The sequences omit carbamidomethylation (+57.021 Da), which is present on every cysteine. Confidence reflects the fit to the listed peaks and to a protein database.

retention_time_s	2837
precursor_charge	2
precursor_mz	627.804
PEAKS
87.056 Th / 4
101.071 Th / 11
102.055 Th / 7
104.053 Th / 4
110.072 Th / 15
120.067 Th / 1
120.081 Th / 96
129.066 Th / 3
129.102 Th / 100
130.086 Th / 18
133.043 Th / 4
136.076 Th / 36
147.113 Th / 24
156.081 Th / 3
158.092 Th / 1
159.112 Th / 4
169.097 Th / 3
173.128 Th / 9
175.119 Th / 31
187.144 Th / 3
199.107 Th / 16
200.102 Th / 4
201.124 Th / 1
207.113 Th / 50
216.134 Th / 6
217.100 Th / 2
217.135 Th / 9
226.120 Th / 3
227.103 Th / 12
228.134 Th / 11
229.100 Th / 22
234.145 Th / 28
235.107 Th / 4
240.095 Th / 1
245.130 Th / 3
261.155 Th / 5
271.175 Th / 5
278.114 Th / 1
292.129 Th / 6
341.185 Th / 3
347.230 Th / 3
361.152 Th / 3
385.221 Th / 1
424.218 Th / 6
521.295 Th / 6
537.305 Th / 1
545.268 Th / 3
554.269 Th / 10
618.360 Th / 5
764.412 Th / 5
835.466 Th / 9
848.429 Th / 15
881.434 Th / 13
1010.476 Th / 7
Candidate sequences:
1. FPESCISSISK: high
PTMs: only the fixed ones
Calculated monoisotopic mass: 1253.5962 Da
Backbone bonds with an ion: 7 of 10
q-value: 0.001
Precursor neutral mass: 1253.593 Da
Residues the ladder does not order: S4-I6
Annotated peaks:
Imm-E: 102.055
Imm-F: 120.081
y1-H2O: 129.102
y1-NH3: 130.086
Imm-C(cam): 133.043
y1: 147.113
y2-H2O: 216.134
a2: 217.135
y2: 234.145
b2: 245.130
y5²⁺: 261.155
y3: 347.230
internal SCI: 361.152
y5: 521.295
y10-H2O²⁺: 545.268
y10²⁺: 554.269
y8: 881.434
y9: 1010.476

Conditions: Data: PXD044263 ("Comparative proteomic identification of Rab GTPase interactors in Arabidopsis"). The sample was taken from Arabidopsis thaliana. Sample details: strain: Col-0; material: roots; treatment: naphthyl acetic acid; dose: 5 µM; time: 3 days after treatment (17 days growth); medium: 0.3x Murashige and Skoog, 1% sucrose, liquid; extract: anti-GFP co-immunoprecipitation of crosslinked microsomes. The peptides result from digestion with trypsin. Acquisition was done on Q Exactive.